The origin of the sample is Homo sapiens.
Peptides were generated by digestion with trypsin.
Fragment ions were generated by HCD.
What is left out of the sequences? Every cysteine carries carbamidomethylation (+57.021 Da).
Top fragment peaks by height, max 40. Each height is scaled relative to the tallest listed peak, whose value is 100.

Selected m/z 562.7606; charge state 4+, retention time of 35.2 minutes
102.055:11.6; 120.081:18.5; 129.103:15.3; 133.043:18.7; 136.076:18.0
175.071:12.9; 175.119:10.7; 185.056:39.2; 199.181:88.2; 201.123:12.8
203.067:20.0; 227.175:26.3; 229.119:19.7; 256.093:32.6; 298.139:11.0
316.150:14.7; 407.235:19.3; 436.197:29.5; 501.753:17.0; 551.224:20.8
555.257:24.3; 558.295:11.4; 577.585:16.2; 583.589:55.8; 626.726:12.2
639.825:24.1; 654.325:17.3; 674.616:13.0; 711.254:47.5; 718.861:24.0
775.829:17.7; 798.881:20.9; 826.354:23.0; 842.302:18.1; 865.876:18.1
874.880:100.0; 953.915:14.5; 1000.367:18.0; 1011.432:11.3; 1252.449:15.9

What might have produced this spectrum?
  ILDSAPTGIKHDGTMCDTCR | 99%

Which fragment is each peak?
133.043: imm(C(cam)); 175.071: internal DS-CO; 175.119: y1; 185.056: internal DS-H2O; 199.181: a2; 201.123: internal LD-CO; 203.067: internal DS; 227.175: b2; 229.119: internal LD; 298.139: internal LDS-H2O; 316.150: internal LDS; 436.197: y3; 551.224: y4; 583.589: y15+++; 626.726: y10++; 674.616: y18+++; 711.254: y5; 775.829: y13++; 826.354: y14++; 842.302: y6; 865.876: y15-H2O++; 874.880: y15++; 953.915: y17++; 1000.367: y8; 1011.432: y18++; 1252.449: y10

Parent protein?
E3 ubiquitin-protein ligase MIB1 (MIB1, Q86YT6), residues 70 to 89.

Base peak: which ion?
m/z 874.880 is due to y15++, that is, the last 15 residues (PTGIKHDGTMCDTCR), charge 2+.

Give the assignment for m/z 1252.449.
That peak, m/z 1252.449, is y10: the last 10 residues (HDGTMCDTCR), charge 1+.